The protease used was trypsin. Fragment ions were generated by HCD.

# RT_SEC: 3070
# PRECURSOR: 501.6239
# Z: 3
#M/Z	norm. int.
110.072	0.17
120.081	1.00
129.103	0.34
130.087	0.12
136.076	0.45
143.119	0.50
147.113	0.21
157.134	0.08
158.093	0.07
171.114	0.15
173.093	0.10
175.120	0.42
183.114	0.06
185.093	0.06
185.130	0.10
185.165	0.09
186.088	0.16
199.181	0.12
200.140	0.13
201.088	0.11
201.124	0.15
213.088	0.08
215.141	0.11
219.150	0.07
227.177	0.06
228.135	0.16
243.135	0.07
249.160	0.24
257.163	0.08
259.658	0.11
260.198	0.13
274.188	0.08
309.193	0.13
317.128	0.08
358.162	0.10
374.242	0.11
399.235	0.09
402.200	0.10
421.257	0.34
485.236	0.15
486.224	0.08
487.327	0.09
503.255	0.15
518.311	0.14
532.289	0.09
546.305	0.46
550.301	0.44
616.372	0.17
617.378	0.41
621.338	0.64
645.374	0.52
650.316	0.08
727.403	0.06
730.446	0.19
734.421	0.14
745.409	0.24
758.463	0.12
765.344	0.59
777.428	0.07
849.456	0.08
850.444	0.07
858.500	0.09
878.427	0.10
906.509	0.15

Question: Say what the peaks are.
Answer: 120.081 imm F, 645.374 b5, 546.305 b4, 617.378 a5, 129.103 y1-H2O, 745.409 y6, 147.113 y1, 616.372 y5, 518.311 a4, 260.198 y2, 758.463 b6, 130.087 y1-NH3, 374.242 y3, 399.235 b3, 858.500 y7, 532.289 internal-REFV, 487.327 y4, 486.224 internal-EELN, 727.403 y6-H2O

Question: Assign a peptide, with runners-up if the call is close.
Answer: LREFVLEELNIK
Confidence in the match: very high
Further peaks fit a co-eluting peptide: KGTDTFDIAEFVR (3+, m/z 500.26): 175.120 y1, 274.188 y2, 402.200 b4, 421.257 y3, 550.301 y4, 621.338 y5, 650.316 b6, 734.421 y6, 765.344 b7, 849.456 y7, 878.427 b8